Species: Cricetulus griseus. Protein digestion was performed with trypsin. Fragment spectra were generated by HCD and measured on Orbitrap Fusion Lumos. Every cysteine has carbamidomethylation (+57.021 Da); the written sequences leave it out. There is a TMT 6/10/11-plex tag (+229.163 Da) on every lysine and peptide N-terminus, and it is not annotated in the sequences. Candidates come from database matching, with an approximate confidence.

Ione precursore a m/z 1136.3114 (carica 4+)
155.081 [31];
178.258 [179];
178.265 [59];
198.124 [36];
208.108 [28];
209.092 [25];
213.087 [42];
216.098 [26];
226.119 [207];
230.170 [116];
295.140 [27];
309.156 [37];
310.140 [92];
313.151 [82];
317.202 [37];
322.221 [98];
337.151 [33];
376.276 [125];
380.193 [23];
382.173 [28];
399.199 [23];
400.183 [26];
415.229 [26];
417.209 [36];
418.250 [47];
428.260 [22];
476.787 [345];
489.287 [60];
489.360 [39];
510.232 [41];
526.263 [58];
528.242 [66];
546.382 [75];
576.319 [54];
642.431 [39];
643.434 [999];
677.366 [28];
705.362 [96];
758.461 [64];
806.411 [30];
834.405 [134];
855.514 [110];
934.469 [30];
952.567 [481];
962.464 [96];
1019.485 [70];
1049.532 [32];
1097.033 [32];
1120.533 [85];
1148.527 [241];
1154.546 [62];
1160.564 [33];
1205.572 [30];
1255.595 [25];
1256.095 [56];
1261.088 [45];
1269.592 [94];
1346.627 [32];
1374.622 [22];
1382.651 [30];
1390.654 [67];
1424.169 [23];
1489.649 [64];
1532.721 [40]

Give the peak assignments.
376.276 y1 +K, 489.360 y2 +L, 546.382 y3 +G, 643.434 y4 +P, 322.221 y4++, 758.461 y5 +D, 855.514 y6 +P, 428.260 y6++, 952.567 y7 +P, 476.787 y7++, 317.202 b1 +S, 418.250 b2 +T, 489.287 b3 +A, 576.319 b4 +S, 705.362 b5 +E, 834.405 b6 +E, 962.464 b7 +Q, 1019.485 b8 +G, 1148.527 b9 +E, 1374.622 b11 +PE, 1489.649 b12 +D, 1097.033 b17++, 1154.546 b18++ +D, 1269.592 b20++ +TE, 1346.627 b22++ +PG, 1261.088 b20-NH3++, 1424.169 b24-NH3++, 677.366 a5, 806.411 a6, 934.469 a7, 1120.533 a9, 155.081 PG internal, 198.124 QP-CO internal, 213.087 PD internal, 216.098 QS internal, 226.119 QP internal, 295.140 PQS-H2O internal, 310.140 PPD internal, 313.151 PQS internal, 400.183 PQSS internal, 526.263 PGATAQ internal, 528.242 PQSSQ internal, 230.170 cleaved tag

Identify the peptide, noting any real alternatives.
STASEEQGEPEDSTSAKDTEPGATAQPQSSQPPDPGLK
Estimated probability: 99%

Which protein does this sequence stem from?
Gem-associated protein 5 (Gemin5, A0A9J7GHQ5), residues 1304 to 1341.

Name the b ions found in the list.
b1, b2, b3, b4, b5, b6, b7, b8, b9, b11, b12, b17, b18, b20 and b22.

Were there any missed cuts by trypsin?
Yes, 1; the enzyme did not cut after K17.